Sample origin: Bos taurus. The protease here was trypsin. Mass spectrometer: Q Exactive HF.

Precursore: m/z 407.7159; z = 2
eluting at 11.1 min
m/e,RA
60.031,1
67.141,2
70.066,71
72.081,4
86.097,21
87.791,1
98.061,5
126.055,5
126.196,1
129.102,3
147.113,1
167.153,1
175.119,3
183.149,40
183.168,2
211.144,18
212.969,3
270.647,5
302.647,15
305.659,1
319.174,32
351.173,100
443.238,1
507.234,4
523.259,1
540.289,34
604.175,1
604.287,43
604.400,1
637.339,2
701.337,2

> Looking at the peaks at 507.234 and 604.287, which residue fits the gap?
The observed gap, 97.053, agrees with the residue mass of proline (P), 97.053.

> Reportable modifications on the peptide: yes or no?
Yes, the peptide carries oxidation on M6.

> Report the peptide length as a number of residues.
Peptide length = 7 residues.

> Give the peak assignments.
70.066 = imm P, 86.097 = imm L/I, 175.119 = y1, 183.149 = a2, 211.144 = b2, 270.647 = y5-64(2+), 302.647 = y5(2+), 319.174 = y6-64(2+), 351.173 = y6(2+), 443.238 = y4-64, 507.234 = y4, 540.289 = y5-64, 604.287 = y5, 637.339 = y6-64, 701.337 = y6

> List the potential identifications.
LPPNAM[Oxidation]R, probable

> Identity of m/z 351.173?
m/z 351.173 represents y6(2+), namely the last 6 residues (PPNAMR), charge 2+.